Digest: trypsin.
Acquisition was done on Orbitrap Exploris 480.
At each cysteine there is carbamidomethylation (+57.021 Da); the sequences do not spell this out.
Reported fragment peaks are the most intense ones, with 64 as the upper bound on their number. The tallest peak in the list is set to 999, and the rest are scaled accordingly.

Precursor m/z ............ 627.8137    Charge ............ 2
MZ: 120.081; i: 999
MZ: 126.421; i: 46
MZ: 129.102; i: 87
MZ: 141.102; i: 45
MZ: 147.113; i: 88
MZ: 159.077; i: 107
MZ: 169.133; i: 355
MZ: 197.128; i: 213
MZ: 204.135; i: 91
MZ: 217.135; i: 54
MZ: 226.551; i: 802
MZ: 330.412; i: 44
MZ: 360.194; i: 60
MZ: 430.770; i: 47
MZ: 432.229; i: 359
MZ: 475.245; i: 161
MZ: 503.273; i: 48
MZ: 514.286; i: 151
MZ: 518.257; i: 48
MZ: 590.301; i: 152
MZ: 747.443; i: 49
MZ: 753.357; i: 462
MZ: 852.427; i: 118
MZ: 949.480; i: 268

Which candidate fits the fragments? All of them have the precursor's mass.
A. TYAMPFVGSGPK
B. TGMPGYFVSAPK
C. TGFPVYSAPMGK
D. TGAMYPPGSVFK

Answer: C

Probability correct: 99%
Assignments:
120.08  Imm-F
129.10  y1-H2O
147.11  y1
159.08  b2
169.13  internal PV-CO
197.13  internal PV
204.14  y2
360.19  internal PVY
432.23  y4
475.25  y9²⁺
503.27  y5
590.30  y6
753.36  y7
852.43  y8
949.48  y9